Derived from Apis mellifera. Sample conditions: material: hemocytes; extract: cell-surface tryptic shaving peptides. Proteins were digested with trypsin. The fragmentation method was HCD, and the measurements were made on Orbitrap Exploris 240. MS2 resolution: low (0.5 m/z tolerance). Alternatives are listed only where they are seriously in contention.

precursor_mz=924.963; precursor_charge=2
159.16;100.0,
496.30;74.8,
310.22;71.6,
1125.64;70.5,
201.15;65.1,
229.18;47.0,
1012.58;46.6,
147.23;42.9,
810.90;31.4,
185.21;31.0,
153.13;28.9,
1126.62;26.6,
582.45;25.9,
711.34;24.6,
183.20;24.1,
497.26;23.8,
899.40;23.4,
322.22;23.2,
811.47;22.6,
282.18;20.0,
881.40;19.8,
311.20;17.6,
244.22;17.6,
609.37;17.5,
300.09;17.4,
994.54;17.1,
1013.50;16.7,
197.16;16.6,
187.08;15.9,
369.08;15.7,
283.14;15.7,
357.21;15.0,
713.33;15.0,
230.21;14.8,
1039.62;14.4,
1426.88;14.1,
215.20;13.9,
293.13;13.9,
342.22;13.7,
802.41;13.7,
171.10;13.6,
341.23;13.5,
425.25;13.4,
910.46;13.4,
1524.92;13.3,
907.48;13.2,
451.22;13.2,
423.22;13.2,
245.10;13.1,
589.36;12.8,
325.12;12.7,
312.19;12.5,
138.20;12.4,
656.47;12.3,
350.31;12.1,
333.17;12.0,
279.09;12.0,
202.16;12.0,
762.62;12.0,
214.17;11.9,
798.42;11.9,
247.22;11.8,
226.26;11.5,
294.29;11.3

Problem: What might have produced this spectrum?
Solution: PMPPSSNVESTLIWYK
Confidence: near certain

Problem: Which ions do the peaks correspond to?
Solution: 147.23 is y1, 310.22 is y2, 496.30 is y3, 609.37 is y4, 910.46 is y7, 1039.62 is y8, 1426.88 is y12, 762.62 is y13^2+, 810.90 is y14^2+, 229.18 is b2, 423.22 is b4, 711.34 is b7, 293.13 is y2-17, 201.15 is a2, 159.16 is imm(W), 497.26 is y3 M+1

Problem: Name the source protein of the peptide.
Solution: Sodium/potassium-transporting ATPase subunit beta-2 (408722, A0A7M7R6N0), residues 95 to 110.